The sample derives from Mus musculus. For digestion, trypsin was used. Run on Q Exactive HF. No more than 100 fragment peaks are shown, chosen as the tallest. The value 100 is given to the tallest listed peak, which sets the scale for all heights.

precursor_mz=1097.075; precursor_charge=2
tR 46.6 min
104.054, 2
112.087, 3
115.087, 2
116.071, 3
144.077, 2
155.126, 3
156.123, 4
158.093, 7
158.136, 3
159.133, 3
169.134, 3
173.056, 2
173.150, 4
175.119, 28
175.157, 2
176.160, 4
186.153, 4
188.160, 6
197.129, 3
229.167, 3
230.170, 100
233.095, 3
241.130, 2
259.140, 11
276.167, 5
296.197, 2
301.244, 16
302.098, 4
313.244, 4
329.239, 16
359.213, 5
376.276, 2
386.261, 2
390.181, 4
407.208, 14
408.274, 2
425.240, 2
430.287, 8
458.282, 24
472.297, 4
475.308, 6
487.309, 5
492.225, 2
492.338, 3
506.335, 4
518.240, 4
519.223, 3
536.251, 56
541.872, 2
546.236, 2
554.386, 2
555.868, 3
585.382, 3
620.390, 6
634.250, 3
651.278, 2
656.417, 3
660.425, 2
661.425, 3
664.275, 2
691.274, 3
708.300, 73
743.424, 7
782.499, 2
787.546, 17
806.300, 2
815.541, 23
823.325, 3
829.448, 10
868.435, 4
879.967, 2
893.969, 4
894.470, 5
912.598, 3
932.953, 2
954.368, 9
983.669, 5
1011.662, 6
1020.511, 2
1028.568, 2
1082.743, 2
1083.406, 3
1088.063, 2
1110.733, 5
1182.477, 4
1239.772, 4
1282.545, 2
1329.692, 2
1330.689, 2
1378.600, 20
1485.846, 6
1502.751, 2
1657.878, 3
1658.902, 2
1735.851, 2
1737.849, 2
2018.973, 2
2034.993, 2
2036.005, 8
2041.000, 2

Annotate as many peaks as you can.
175.119 y1 +R; 276.167 y2 +T; 407.208 y3 +M; 536.251 y4 +E; 651.278 y5 +D; 708.300 y6 +G; 823.325 y7 +D; 954.368 y8 +M; 1083.406 y9 +E; 1182.477 y10 +V; 1378.600 y12 +PV; 1735.851 y13 +K[+229.1629]; 868.435 y13^2; 932.953 y14^2 +E; 329.239 b1 +[+229.1629]-V; 458.282 b2 +E; 815.541 b3 +K[+229.1629]; 912.598 b4 +P; 1011.662 b5 +V; 1110.733 b6 +V; 1239.772 b7 +E; 620.390 b7^2; 1485.846 b9 +MD; 743.424 b9^2; 1657.878 b11 +GD; 829.448 b11^2; 893.969 b12^2 +E; 158.093 y1-NH3; 259.140 y2-NH3; 390.181 y3-NH3; 518.240 y4-H2O; 519.223 y4-NH3; 634.250 y5-NH3; 691.274 y6-NH3; 806.300 y7-NH3; 301.244 a1; 430.287 a2; 787.546 a3; 983.669 a5; 1088.063 p-H2O^2; 169.134 internal-PV-CO; 173.056 internal-DG; 197.129 internal-PV; 233.095 internal-MT; 296.197 internal-PVV; 302.098 internal-GDE; 425.240 internal-PVVE; 487.309 internal-EK[+229.1629]; 554.386 internal-K[+229.1629]PV; 104.054 imm M; 112.087 imm R-NH3; 230.170 whole tag; 894.470 b12^2 iso1

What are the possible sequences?
[+229.1629]-VEK[+229.1629]PVVEMDGDEMTR, probability 99%

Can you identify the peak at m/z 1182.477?
What appears at m/z 1182.477 is y10, namely the last 10 residues (VEMDGDEMTR), charge 1+.

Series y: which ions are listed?
y1, y2, y3, y4, y5, y6, y7, y8, y9, y10, y12, y13 and y14.

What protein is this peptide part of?
Isocitrate dehydrogenase [NADP], mitochondrial (Idh2, P54071), residues 46 to 60.

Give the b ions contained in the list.
b1, b2, b3, b4, b5, b6, b7, b9, b11 and b12.